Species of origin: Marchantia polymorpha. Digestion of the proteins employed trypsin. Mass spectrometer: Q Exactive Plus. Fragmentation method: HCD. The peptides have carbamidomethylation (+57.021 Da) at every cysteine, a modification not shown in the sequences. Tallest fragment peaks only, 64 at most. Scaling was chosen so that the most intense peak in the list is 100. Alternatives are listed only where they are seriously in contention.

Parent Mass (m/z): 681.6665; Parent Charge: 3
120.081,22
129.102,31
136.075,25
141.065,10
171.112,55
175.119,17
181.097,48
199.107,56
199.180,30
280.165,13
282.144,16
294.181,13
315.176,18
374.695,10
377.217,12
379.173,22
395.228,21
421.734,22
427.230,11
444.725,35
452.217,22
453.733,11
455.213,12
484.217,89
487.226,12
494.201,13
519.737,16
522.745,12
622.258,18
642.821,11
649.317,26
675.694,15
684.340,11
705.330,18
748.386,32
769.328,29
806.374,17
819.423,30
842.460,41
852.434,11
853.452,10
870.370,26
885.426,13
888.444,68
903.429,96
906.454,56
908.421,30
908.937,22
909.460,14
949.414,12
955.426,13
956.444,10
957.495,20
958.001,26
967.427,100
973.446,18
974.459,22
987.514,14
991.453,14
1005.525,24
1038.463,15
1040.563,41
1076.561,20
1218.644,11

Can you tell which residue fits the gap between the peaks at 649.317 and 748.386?
The residue matching the gap of 99.069 is valine (V), residue mass 99.068.

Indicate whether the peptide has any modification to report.
Yes, the peptide is modified: oxidation on M17.

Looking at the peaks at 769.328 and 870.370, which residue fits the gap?
The spacing of 101.042 matches threonine (T), whose residue mass is 101.048.

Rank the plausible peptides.
KIDEYVASVAPTFQDGM(ox)R [high]

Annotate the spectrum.
immonium F at 120.081, immonium Y at 136.075, internal-VA at 171.112, y1 at 175.119, internal-PT-H2O at 181.097, internal-PT at 199.107, y3-CH4SO at 315.176, b6++ at 374.695, y3 at 379.173, b8-H2O++ at 444.725, y8-CH4SO++ at 452.217, b8++ at 453.733, y8++ at 484.217, y4 at 494.201, y9++ at 519.737, y5 at 622.258, b5 at 649.317, y6-CH4SO at 705.330, b6 at 748.386, y6 at 769.328, y7-CH4SO at 806.374, b7 at 819.423, y7 at 870.370, b8-H2O at 888.444, y8-CH4SO at 903.429, b8 at 906.454, y8-H2O at 949.414, y8 at 967.427, b9-H2O at 987.514, b9 at 1005.525, y9 at 1038.463, b10 at 1076.561

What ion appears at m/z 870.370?
m/z 870.370 is due to y7, that is, the last 7 residues (TFQDGMR), charge 1+.